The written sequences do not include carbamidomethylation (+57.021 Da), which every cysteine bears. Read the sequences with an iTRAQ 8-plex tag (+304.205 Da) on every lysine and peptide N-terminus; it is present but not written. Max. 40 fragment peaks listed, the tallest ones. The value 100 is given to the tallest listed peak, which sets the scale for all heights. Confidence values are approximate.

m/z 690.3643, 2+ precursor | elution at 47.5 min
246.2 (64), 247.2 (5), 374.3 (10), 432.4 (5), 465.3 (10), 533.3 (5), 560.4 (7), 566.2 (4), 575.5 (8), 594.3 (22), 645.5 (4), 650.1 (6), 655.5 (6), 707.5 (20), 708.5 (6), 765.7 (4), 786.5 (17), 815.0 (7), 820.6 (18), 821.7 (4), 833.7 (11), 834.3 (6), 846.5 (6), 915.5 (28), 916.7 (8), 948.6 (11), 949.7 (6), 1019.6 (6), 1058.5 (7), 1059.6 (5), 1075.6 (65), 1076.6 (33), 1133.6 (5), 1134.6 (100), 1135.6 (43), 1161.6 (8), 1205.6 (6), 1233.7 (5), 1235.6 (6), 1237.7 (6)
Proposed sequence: CEILQADAR - 0.99
Modified residues: only the fixed ones
Chemical formula: C50[13C]7H98N17[15N]O19S
Precursor error: -3.0 ppm
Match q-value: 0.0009
Source protein: Kelch-like ECH-associated protein 1 (Keap1, P57790)
Assigned peaks: y2 at 246.2, y4 at 432.4, b1 at 465.3, y5 at 560.4, a2 at 566.2, b2 at 594.3, y6-H2O at 655.5, b3 at 707.5, b3 isotope at 708.5, y7 at 786.5, b4 at 820.6, b4 isotope at 821.7, y8 at 915.5, y8 isotope at 916.7, b5 at 948.6, b5 isotope at 949.7, b6 at 1019.6, b7 at 1134.6, b7 isotope at 1135.6, b8 at 1205.6

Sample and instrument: The specimen is from Rattus rattus. Sample details: material: INS-1E insulinoma cells; strain: INS-1E. The digesting enzyme was trypsin. Mass spectrometer LTQ Orbitrap Velos, fragmentation CID. Fragment tolerance: 0.5 m/z.